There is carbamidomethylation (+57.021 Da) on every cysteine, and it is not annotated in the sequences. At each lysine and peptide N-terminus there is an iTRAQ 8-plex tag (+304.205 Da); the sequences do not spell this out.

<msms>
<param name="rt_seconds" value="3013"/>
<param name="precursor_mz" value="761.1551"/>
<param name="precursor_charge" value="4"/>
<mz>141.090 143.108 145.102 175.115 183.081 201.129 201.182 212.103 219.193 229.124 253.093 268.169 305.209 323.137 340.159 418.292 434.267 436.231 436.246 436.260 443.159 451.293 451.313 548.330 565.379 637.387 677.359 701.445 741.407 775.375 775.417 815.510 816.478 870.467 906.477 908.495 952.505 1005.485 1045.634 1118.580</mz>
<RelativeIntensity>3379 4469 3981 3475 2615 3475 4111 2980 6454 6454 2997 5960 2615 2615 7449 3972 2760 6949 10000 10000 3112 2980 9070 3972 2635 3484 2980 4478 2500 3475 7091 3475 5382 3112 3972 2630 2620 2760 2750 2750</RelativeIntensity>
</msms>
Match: MPNQIATLDFNDTFLSIDHLK
Match confidence: 60%
Other contenders: something else, probability 40%
Peak assignments: 340.159 = int. PNQ, 436.260 = b1, 451.313 = y1, 775.417 = b4, 816.478 = y4, 870.467 = b5-H2O

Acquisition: Sample origin: Felis catus. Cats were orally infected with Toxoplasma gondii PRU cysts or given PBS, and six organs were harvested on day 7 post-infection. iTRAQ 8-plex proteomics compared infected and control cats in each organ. Experimental condition: time: 7 days post-infection. Protein cleavage by trypsin. Spectrometer: TripleTOF 5600.